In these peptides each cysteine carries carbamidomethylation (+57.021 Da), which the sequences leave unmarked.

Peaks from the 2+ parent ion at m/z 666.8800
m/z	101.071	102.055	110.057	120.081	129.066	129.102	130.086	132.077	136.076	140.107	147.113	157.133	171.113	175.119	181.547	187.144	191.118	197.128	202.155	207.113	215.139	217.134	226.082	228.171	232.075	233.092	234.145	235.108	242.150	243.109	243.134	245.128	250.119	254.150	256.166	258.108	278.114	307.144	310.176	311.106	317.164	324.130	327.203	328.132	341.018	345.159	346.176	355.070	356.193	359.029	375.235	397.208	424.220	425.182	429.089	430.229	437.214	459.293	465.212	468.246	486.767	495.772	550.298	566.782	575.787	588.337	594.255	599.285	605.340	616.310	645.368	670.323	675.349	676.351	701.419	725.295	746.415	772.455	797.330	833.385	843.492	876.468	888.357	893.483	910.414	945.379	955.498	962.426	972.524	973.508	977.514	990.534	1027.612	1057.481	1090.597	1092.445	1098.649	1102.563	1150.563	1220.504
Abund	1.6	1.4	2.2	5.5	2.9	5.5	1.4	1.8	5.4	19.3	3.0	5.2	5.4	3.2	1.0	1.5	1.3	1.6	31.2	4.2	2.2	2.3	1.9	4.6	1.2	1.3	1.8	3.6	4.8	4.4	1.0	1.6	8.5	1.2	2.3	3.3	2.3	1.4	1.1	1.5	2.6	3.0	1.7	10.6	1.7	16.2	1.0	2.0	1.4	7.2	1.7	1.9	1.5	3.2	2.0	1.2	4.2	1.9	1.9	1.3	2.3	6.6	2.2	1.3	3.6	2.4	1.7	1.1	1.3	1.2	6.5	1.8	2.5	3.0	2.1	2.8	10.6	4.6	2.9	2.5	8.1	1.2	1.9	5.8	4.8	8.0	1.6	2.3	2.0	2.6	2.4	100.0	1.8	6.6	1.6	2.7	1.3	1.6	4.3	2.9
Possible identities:
1. SFAK[+56.0262]AAIEK[+56.0262]QK - about even, 40%
Marked peaks: 147.113 is y1 | 459.293 is y3 | 588.337 is y4 | 701.419 is y5 | 772.455 is y6 | 843.492 is y7 | 1027.612 is y8 | 1098.649 is y9 | 235.108 is b2 | 129.102 is y1-H2O | 130.086 is y1-NH3 | 207.113 is a2 | 101.071 is immonium Q | 102.055 is immonium E | 120.081 is immonium F

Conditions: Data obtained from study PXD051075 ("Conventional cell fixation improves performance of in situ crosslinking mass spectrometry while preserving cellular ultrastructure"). The study covers Escherichia coli and Homo sapiens. Sample details: strain: A549; material: cells; treatment: 4% formaldehyde fixation; dose: 1 mM labeling reagent; time: 30 min labeling; medium: Ham's F-12K with 10% FBS. The digestion used trypsin. Spectra were recorded on Orbitrap Eclipse using HCD fragmentation.